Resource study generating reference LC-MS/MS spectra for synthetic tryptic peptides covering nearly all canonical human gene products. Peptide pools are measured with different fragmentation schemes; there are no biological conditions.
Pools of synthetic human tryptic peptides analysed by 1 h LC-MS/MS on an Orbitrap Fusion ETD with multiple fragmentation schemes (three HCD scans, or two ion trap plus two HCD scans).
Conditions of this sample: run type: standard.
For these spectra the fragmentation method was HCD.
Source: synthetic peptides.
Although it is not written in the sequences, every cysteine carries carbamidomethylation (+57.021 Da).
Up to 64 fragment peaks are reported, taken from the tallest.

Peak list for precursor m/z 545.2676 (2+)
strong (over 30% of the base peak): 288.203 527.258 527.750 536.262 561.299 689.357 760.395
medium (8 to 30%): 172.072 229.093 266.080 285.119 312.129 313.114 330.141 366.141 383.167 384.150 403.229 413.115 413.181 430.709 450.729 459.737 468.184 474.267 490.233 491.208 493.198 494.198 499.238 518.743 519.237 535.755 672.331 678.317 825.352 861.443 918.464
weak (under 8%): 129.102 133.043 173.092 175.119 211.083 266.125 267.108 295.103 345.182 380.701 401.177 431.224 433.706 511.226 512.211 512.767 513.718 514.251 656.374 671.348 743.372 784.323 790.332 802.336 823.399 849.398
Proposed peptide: GNGTAQSADLR
Match probability: 99%
Calculated mass: 1088.5210 Da
Mass error: -0.4 ppm
Intensity explained: 59%
Cleavages seen: 9 of 10
Precursor neutral mass: 1088.521 Da
Residues the ladder does not order: G1-N2
Identified fragments:
ion	m/z
b2	172.072
internal TA	173.092
y1	175.119
b3-H2O	211.083
b3	229.093
y2	288.203
b4-H2O	312.129
b4-NH3	313.114
b4	330.141
y6^2	345.182
y7^2	380.701
b5-H2O	383.167
b5-NH3	384.150
b5	401.177
y3	403.229
y8^2	431.224
y9-H2O^2	450.729
y9^2	459.737
y4	474.267
b6-H2O	511.226
b6-NH3	512.211
prec-H2O^2	536.262
y5	561.299
y6-H2O	671.348
y6-NH3	672.331
y6	689.357
y7-NH3	743.372
y7	760.395
b9-H2O	784.323
b9	802.336
y8	861.443
y9	918.464